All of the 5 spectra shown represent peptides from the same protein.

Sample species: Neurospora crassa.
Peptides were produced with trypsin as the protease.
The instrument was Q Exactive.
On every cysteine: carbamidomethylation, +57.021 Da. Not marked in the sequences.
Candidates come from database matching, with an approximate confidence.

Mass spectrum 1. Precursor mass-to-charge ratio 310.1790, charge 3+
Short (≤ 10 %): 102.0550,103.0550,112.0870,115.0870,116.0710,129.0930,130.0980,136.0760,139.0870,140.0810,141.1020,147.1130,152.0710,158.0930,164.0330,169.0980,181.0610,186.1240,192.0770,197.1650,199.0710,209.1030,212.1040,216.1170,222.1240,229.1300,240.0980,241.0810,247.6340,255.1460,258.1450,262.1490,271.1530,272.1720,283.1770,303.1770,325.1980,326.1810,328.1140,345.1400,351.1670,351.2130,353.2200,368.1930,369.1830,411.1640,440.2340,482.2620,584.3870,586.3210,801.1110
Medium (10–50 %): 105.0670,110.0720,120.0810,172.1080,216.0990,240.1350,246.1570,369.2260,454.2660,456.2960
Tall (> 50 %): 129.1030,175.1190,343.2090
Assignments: y1 (175.1190) | y2 (246.1570) | y3 (343.2090) | y3 2+ (172.1080) | y4 (456.2960) | y5 (584.3870) | b2 (216.0990) | b3 (345.1400) | b5 (586.3210) | y1-NH3 (158.0930) | y2-NH3 (229.1300) | y3-H2O (325.1980) | y3-NH3 (326.1810) | b2-NH3 (199.0710) | b3-NH3 (328.1140) | internal PA-CO (141.1020) | internal PA (169.0980) | internal EK-H2O (240.1350) | internal EK (258.1450) | immonium E (102.0550) | immonium R-NH3 (112.0870)
Candidate peptides: {"SQEKIPAR": 0.99}

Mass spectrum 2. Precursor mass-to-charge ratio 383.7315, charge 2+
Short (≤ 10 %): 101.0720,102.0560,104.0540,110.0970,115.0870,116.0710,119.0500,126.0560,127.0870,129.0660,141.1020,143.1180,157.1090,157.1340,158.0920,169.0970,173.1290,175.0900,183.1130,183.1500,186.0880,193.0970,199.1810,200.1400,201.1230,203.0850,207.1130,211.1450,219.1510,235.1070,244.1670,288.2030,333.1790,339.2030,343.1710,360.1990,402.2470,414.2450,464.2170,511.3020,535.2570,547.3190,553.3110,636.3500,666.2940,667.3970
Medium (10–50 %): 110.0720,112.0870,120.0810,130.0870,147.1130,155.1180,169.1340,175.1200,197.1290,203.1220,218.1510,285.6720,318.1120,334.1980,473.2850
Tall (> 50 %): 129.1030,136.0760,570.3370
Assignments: y1 (175.1200) | y3 (360.1990) | y4 (473.2850) | y5 (570.3370) | y5 2+ (285.6720) | y6 (667.3970) | y6 2+ (334.1980) | b2 (197.1290) | y1-H2O (157.1090) | y1-NH3 (158.0920) | y3-NH3 (343.1710) | y5-NH3 (553.3110) | a2 (169.1340) | internal PLQ (339.2030) | immonium Q (101.0720) | immonium R-NH3 (112.0870)
Candidate peptides: {"VPPLQGR": 0.99}

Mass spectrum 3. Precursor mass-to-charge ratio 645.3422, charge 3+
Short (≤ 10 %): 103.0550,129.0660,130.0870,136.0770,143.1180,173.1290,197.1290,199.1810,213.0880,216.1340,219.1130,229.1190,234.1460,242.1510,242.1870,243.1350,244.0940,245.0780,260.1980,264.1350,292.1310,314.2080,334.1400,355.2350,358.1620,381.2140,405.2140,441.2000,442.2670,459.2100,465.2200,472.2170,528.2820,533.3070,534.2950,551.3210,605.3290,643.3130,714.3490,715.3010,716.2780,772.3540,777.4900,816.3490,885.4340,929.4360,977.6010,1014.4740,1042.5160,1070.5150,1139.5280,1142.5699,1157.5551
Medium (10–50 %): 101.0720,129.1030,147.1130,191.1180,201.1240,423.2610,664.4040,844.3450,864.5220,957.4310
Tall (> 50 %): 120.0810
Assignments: y1 (147.1130) | y2 (260.1980) | y3 (423.2610) | y4 (551.3210) | y5 (664.4040) | y6 (777.4900) | y7 (864.5220) | y8 (977.6010) | b2 (129.0660) | b3 (244.0940) | b7 (715.3010) | b8 (844.3450) | b9 (957.4310) | b10 (1070.5150) | b11 (1157.5551) | y1-H2O (129.1030) | y1-NH3 (130.0870) | y2-H2O (242.1870) | y4-H2O (533.3070) | y4-NH3 (534.2950) | b6-NH3 2+ (292.1310) | b11-H2O (1139.5280) | a2 (101.0720) | a8 (816.3490) | a9 (929.4360) | a10 (1042.5160) | internal LLS (314.2080) | internal LLQ (355.2350) | internal DEL (358.1620) | internal LQY (405.2140) | internal SLLQ (442.2670) | internal DEAR (472.2170) | immonium Y (136.0770)
Candidate peptides: {"GADEARDELLSLLQYLK": 0.99}

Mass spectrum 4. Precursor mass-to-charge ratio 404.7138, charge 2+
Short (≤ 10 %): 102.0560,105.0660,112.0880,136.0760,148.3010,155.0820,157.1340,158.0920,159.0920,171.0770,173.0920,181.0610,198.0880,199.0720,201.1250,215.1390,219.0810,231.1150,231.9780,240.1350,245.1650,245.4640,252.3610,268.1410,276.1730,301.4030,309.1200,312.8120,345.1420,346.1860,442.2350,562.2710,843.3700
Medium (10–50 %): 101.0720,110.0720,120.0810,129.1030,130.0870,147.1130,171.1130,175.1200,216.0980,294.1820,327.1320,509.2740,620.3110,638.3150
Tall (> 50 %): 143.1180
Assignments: y1 (147.1130) | y2 (294.1820) | y4 (509.2740) | y5 (638.3150) | b2 (171.1130) | y1-H2O (129.1030) | y1-NH3 (130.0870) | y2-H2O (276.1730) | y5-H2O (620.3110) | a2 (143.1180) | internal SQ-H2O (198.0880) | internal SQ (216.0980) | internal ESQ-H2O (327.1320) | internal ESQ (345.1420) | immonium Q (101.0720) | immonium E (102.0560) | immonium F (120.0810)
Candidate peptides: {"GLESQFK": 0.90}

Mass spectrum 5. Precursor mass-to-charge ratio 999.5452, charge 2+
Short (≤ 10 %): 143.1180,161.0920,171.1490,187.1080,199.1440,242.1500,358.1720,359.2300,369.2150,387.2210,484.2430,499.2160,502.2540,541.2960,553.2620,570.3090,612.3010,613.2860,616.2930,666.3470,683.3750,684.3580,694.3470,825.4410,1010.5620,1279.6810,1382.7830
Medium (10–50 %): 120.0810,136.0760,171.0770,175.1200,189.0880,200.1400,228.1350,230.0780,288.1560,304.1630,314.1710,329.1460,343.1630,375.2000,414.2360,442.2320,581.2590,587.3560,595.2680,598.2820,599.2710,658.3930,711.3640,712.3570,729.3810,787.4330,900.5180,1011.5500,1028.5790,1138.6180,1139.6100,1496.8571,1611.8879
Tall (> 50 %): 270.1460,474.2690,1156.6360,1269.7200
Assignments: y1 (175.1200) | y2 (304.1630) | y3 (375.2000) | y4 (474.2690) | y5 (587.3560) | y6 (658.3930) | y7 (787.4330) | y8 (900.5180) | y9 (1028.5790) | y10 (1156.6360) | y11 (1269.7200) | y13 (1496.8571) | y14 (1611.8879) | b2 (189.0880) | b3 (288.1560) | b4 (387.2210) | b5 (502.2540) | b6 (616.2930) | b7 (729.3810) | y3-NH3 (358.1720) | y9-H2O (1010.5620) | y9-NH3 (1011.5500) | y10-H2O (1138.6180) | y10-NH3 (1139.6100) | y10-NH3 2+ (570.3090) | b2-H2O (171.0770) | b3-H2O (270.1460) | b4-H2O (369.2150) | b5-H2O (484.2430) | b6-H2O (598.2820) | b6-NH3 (599.2710) | b7-H2O (711.3640) | b7-NH3 (712.3570) | b8-NH3 (825.4410) | a2 (161.0920) | a4 (359.2300) | internal VV-CO (171.1490) | internal SV (187.1080) | internal VV (199.1440) | internal NI-CO (200.1400) | internal NI (228.1350) | internal DN (230.0780) | internal IQ (242.1500) | internal VVD (314.1710) | internal VDN (329.1460) | internal DNI (343.1630) | internal VDNI (442.2320)
Candidate peptides: {"TSVVDNIIQQIEAIVAER": 0.99}

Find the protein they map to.
RNA binding effector protein Scp160 (NCU03897, V5IM50).

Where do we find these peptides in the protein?
VPPLQGR (326-332), SQEKIPAR (657-664), GADEARDELLSLLQYLK (845-861), TSVVDNIIQQIEAIVAER (1000-1017), GLESQFK (1045-1051).

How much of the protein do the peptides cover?
Coverage 4% (57/1283 residues).